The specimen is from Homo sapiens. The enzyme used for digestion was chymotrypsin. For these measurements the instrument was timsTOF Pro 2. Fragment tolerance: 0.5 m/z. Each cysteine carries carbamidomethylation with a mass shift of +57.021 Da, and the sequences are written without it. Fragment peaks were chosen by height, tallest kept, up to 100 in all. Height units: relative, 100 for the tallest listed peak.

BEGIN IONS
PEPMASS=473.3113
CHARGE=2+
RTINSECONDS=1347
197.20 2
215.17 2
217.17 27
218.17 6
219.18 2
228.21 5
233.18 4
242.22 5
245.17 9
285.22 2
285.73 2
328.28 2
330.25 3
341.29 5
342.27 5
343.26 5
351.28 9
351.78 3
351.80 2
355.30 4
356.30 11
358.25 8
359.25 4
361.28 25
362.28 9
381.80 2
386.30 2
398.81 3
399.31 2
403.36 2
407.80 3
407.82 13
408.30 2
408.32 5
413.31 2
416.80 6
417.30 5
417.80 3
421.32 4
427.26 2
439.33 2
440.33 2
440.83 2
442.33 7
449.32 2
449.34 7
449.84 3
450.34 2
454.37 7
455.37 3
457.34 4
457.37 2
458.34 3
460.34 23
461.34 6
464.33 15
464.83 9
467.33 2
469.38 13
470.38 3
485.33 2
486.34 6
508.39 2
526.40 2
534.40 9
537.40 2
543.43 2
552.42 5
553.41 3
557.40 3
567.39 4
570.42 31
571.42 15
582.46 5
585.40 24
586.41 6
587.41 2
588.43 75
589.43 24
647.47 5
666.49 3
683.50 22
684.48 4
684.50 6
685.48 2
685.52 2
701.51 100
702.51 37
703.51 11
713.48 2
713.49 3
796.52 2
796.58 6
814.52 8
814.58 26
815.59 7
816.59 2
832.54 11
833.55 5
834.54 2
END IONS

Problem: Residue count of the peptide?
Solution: Residue count: 8.

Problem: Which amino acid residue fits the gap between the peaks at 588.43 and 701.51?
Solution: The gap is 113.08, which matches leucine or isoleucine (L/I), residue mass 113.08.

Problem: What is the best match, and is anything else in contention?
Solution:
* MLIKVKTL - 0.99

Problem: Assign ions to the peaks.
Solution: [(217.17, "a(2)"), (233.18, "y(2)"), (245.17, "b(2)"), (330.25, "a(3)"), (351.28, "y(6)(2+)"), (358.25, "b(3)"), (361.28, "y(3)"), (362.28, "y(3) iso1"), (407.82, "y(7)(2+) or b(7)(2+)"), (442.33, "y(4)-18"), (460.34, "y(4)"), (461.34, "y(4) iso1"), (464.33, "p-18(2+)"), (469.38, "b(4)-17"), (470.38, "b(4)-17 iso1"), (486.34, "b(4)"), (567.39, "b(5)-18"), (570.42, "y(5)-18"), (585.40, "b(5)"), (586.41, "b(5) iso1"), (588.43, "y(5)"), (589.43, "y(5) iso1"), (683.50, "y(6)-18"), (701.51, "y(6)"), (702.51, "y(6) iso1"), (713.49, "b(6)"), (814.58, "y(7) or b(7)")]

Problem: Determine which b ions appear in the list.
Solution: b2, b3, b4, b5 and b6.

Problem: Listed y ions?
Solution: y2, y3, y4, y5 and y6.

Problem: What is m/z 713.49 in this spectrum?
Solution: The ion observed at m/z 713.49 is b(6). It represents the first 6 residues (MLIKVK), charge 1+.